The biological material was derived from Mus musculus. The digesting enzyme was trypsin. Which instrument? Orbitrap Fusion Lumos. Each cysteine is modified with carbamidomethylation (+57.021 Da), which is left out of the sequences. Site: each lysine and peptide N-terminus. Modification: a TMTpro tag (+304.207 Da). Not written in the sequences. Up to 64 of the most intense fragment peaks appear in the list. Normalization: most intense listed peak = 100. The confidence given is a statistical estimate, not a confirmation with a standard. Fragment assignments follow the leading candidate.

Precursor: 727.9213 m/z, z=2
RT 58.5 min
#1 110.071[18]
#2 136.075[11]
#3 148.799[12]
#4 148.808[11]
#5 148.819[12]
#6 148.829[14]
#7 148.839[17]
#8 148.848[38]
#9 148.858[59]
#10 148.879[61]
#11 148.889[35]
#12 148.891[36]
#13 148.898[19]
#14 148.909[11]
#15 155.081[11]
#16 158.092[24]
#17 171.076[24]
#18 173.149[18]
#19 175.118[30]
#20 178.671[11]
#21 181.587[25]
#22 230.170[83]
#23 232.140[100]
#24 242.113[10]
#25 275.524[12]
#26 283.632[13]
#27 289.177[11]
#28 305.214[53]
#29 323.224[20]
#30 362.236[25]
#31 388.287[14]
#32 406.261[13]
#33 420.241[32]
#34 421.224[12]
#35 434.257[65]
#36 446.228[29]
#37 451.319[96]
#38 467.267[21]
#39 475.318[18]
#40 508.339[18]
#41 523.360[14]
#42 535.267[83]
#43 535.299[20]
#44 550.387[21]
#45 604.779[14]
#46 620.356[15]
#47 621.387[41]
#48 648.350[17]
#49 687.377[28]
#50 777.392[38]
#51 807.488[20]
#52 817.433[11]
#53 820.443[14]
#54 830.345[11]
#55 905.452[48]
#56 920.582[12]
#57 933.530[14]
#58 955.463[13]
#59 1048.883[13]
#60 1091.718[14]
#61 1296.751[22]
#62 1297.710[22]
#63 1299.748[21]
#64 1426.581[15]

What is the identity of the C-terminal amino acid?
Lysine [K].

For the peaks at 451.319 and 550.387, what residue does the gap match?
Spacing 99.068 -> valine (V), residue mass 99.068.

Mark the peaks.
305.21,intact tag
420.24,b1
451.32,y1
535.27,b2
550.39,y2
620.36,a3
648.35,b3
777.39,b4
807.49,y4
905.45,b5

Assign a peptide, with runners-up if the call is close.
DDIEQVK
Chance of being right: 99%

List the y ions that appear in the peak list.
y1, y2 and y4.